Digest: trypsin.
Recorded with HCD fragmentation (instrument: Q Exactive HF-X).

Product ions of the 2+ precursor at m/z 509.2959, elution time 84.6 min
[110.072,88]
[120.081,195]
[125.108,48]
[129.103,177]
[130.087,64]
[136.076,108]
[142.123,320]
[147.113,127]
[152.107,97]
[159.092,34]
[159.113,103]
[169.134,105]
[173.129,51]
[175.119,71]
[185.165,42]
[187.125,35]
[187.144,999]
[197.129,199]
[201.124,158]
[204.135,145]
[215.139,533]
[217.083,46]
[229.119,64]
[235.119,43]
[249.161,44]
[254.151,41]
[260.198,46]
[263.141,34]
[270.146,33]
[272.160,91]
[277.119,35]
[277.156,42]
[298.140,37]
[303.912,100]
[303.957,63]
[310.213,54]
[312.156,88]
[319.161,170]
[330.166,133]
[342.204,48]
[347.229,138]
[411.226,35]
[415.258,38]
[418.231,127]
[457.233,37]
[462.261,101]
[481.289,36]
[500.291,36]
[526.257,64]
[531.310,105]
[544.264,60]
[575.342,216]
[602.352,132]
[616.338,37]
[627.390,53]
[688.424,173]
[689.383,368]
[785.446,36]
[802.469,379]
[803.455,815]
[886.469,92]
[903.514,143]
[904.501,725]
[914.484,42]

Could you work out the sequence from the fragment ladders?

From precursor m/z 509.2959 and charge 2+, the neutral mass comes to 1016.577 Da.

y series, C-terminal residue first, counted from water plus a proton (19.018):
y1 147.113: +128.095 = K
y2 260.198: +113.085 = L/I
y3 347.229: +87.031 = S
y4 462.261: +115.032 = D
y5 575.342: +113.081 = L/I
y6 688.424: +113.082 = L/I
y7 803.455: +115.031 = D
y8 904.501: +101.046 = T
From the final y ion to the whole peptide (MH+): 113.08 = L/I

b series, read from the N-terminus, beginning at a proton (1.007):
b2 215.139: +214.132 = possibly L/I + T (order not shown)
b3 330.166: +115.027 = D

The match is the peptide ITDILDSIK. Its calculated mass is 1016.575 Da. Telling L from I takes more than these masses.

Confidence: firm
Ion assignments:
| m/z | ion |
|---|---|
| 187.144 | a2+ |
| 803.455 | y7+ |
| 904.501 | y8+ |
| 215.139 | b2+ |
| 575.342 | y5+ |
| 197.129 | b2-H2O+ |
| 129.103 | y1-H2O+ |
| 688.424 | y6+ |
| 201.124 | internal SI |
| 347.229 | y3+ |
| 330.166 | b3+ |
| 147.113 | y1+ |
| 462.261 | y4+ |
| 312.156 | b3-H2O+ |
| 130.087 | y1-NH3+ |
| 229.119 | internal DI |
| 173.129 | internal SI-CO |
| 342.204 | internal DIL |
| 260.198 | y2+ |
| 217.083 | internal TD |
| 457.233 | internal DILD |
| 785.446 | y7-H2O+ |
| 500.291 | precursor-H2O++ |
Likely also present: LTLSALVDGK [z=2] - y2+ 204.135, y3+ 319.161, b4+ 415.258, y4+ 418.231, y6+ 602.352, y7+ 689.383, y8+ 802.469, y9+ 903.514